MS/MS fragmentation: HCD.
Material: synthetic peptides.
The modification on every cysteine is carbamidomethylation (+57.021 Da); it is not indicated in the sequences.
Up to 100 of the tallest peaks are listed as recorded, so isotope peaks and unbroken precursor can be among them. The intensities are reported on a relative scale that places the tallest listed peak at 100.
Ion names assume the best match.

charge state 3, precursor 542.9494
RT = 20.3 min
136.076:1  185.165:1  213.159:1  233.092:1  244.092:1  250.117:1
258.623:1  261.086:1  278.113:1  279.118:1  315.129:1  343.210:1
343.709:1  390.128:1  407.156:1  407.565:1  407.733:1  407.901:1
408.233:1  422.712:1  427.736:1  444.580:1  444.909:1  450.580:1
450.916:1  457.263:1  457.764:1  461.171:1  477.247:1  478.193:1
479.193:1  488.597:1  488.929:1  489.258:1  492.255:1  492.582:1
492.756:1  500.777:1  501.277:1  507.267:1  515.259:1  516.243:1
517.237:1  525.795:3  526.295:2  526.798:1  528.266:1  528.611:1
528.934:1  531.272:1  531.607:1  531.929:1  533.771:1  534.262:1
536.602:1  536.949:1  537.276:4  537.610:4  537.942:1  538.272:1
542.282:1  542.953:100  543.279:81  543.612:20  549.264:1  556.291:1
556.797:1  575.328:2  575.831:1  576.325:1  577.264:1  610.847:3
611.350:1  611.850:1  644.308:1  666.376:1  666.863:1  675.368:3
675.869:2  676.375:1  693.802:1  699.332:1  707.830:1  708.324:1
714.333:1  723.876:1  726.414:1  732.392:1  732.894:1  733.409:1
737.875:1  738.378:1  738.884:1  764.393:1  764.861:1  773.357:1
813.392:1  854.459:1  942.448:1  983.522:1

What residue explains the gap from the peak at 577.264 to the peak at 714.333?
Peak-to-peak difference 137.069; matches histidine (H), residue mass 137.059.

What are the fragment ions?
  343.21 y6++
  407.73 y7++
  457.26 y8++
  525.80 y9++
  575.33 y10++
  610.85 y11++
  407.57 y11+++
  675.37 y12++
  450.58 y12+++
  732.39 y13++
  488.60 y13+++
  278.11 b2
  407.16 b3
  478.19 b4
  577.26 b5
  714.33 b6
  813.39 b7
  942.45 b8
  666.38 y12-H2O++
  666.86 y12-NH3++
  723.88 y13-NH3++
  261.09 b2-NH3
  390.13 b3-NH3
  461.17 b4-NH3
  250.12 a2
  536.95 parent-H2O+++
  537.28 parent-NH3+++
  542.95 parent+++
  244.09 internal NE
  315.13 internal NEA
  136.08 immonium Y
  279.12 b2 isotope
  343.71 y6++ isotope
  407.90 y11+++ isotope
  408.23 y7++ isotope
  450.92 y12+++ isotope
  457.76 y8++ isotope
  479.19 b4 isotope
  488.93 y13+++ isotope
  526.30 y9++ isotope
  526.80 y9++ 2nd isotope
  537.61 parent-NH3+++ isotope
  537.94 parent-NH3+++ 2nd isotope
  538.27 parent-NH3+++ 3rd isotope
  575.83 y10++ isotope
  611.35 y11++ isotope
  611.85 y11++ 2nd isotope
  675.87 y12++ isotope
  676.38 y12++ 2nd isotope
  732.89 y13++ isotope

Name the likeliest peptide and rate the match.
{"YNEAVHVEPVRASR": "secure, 99%"}